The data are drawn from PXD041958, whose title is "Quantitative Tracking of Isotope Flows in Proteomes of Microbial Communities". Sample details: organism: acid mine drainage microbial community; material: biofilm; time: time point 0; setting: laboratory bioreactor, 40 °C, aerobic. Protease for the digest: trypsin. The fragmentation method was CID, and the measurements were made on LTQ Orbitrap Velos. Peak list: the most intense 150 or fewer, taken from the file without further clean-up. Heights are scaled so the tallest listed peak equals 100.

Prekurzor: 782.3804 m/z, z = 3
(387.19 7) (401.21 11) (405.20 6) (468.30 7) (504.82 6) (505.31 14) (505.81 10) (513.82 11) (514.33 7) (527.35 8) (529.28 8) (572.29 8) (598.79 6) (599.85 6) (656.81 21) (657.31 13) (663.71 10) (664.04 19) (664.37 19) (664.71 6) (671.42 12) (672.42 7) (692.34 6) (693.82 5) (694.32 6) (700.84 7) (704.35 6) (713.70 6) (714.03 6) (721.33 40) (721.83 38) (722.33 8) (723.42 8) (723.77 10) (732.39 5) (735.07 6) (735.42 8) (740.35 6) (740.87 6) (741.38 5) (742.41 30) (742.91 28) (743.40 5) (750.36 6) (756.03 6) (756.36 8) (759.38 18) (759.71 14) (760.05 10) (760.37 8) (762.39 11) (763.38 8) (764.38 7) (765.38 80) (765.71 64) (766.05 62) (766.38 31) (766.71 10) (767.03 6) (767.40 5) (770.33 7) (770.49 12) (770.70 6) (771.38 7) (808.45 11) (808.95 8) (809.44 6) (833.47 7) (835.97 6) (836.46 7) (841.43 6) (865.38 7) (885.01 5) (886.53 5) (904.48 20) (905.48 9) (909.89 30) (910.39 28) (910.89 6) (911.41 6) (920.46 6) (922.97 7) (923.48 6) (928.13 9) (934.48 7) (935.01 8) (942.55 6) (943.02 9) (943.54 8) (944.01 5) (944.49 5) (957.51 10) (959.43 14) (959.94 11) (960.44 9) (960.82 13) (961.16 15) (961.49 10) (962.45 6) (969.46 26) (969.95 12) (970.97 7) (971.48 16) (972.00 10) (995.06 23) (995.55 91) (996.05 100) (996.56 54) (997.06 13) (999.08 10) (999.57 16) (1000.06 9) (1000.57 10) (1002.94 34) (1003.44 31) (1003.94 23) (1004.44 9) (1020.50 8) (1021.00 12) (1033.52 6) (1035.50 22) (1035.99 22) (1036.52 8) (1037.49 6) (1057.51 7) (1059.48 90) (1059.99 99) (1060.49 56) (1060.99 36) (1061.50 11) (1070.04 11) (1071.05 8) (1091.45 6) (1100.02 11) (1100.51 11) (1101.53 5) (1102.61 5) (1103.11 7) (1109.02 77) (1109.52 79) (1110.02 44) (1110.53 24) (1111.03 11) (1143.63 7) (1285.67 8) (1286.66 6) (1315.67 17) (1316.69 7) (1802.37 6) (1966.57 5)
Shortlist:
1. KVLSVFDDQ[+0.9840]GRFSPTFDEEK (almost certain, 99%)
Mods: deamidation on Q9 | Molecular formula: C105H157N25O36 | Calculated mass: 2344.1223 Da | Precursor mass error: -1.3 ppm | Matched intensity: 40% | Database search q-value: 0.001 | Stretches of unproven order: F6-D8, G10-S13, P14-D17
Assignments: 405.20 y3, 865.38 y7, 656.81 y11++, 721.33 y12++, 909.89 y15++, 959.43 y16++, 1002.94 y17++, 1059.48 y18++, 1109.02 y19++, 527.35 b5, 904.48 b8, 1033.52 b9, 740.87 b13++, 1035.50 b18++, 1100.02 b19++, 387.19 y3-H2O, 770.33 y13-NH3++, 657.31 y11++ isotope, 721.83 y12++ isotope, 722.33 y12++ 2nd isotope, 741.38 b13++ isotope, 905.48 b8 isotope, 910.39 y15++ isotope, 910.89 y15++ 2nd isotope, 959.94 y16++ isotope, 960.44 y16++ 2nd isotope, 1003.44 y17++ isotope, 1003.94 y17++ 2nd isotope, 1004.44 y17++ 3rd isotope, 1035.99 b18++ isotope, 1059.99 y18++ isotope, 1060.49 y18++ 2nd isotope, 1060.99 y18++ 3rd isotope, 1109.52 y19++ isotope, 1110.02 y19++ 2nd isotope, 1110.53 y19++ 3rd isotope